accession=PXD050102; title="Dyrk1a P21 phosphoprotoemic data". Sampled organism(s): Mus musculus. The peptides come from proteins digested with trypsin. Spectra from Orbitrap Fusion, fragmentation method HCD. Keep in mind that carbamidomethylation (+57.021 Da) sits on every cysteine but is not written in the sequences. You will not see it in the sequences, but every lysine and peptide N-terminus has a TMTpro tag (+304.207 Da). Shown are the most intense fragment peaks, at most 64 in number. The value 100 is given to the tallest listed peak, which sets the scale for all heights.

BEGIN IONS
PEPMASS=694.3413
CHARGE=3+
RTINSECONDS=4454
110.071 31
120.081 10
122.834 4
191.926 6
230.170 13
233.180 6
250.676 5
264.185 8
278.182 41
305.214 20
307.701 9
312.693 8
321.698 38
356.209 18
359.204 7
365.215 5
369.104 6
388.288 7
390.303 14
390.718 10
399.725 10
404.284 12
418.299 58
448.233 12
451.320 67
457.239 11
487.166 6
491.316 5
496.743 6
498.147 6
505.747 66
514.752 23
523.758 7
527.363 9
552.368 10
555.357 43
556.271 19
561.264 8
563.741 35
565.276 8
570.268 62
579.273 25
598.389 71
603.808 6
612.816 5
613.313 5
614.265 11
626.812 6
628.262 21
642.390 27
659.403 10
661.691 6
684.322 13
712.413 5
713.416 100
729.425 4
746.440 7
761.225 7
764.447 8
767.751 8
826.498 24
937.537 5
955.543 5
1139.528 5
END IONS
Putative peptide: IHSSS[Phospho]DDEIDFK
How sure: moderate
Other contenders: IHSS[Phospho]SDDEIDFK [very weak]
Same sequence; the site is what is uncertain.
Neutral mass: 2080.002 Da
Annotated peaks under the best match: 110.071 (imm H); 120.081 (imm F); 278.182 (b2++); 305.214 (intact tag); 312.693 (b3-H2O++); 321.698 (b3++); 356.209 (b4-H2O++); 365.215 (b4++); 390.303 (a1); 399.725 (b5-H3PO4++); 418.299 (b1); 451.320 (y1); 457.239 (b6-H3PO4++); 514.752 (b7-H3PO4++); 527.363 (a2); 555.357 (b2); 563.741 (b7++); 579.273 (b8-H3PO4++); 598.389 (y2); 628.262 (b8++); 642.390 (b3); 713.416 (y3); 729.425 (b4); 826.498 (y4); 937.537 (y5-H2O); 955.543 (y5)